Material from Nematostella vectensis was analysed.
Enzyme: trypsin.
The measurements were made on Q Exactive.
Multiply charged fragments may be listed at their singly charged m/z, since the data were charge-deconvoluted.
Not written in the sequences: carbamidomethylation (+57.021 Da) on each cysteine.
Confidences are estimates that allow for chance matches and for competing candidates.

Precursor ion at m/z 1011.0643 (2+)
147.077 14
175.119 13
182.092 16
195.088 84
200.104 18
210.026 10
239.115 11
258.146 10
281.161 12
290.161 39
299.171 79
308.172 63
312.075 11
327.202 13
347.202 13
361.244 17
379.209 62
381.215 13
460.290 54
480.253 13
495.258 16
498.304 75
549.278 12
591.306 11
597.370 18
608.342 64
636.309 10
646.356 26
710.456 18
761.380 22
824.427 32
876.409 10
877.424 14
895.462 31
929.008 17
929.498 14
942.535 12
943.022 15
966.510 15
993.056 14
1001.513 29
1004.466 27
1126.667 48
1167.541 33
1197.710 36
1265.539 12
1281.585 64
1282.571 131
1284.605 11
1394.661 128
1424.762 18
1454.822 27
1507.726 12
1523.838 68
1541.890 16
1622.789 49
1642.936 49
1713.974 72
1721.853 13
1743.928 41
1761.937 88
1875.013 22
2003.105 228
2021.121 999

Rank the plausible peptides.
  HGIATSSGLAATMLLVHTLK | 99%

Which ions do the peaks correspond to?
y3 (361.244) | y4 (498.304) | y5 (597.370) | y6 (710.456) | y10 (1126.667) | y11 (1197.710) | y14 (1454.822) | y15 (1541.890) | y16 (1642.936) | y17 (1713.974) | y19^2+ (942.535) | b2 (195.088) | b3 (308.172) | b4 (379.209) | b5 (480.253) | b9 (824.427) | b10 (895.462) | b11 (966.510) | b15 (1424.762) | b16 (1523.838) | b18 (1761.937) | b19 (1875.013) | b3-18 (290.161) | b6-18 (549.278) | b7-18 (636.309) | b18-18 (1743.928) | b19-18^2+ (929.008) | precursor (2021.121) | int SGL (258.146)

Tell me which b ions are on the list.
b2, b3, b4, b5, b9, b10, b11, b15, b16, b18 and b19.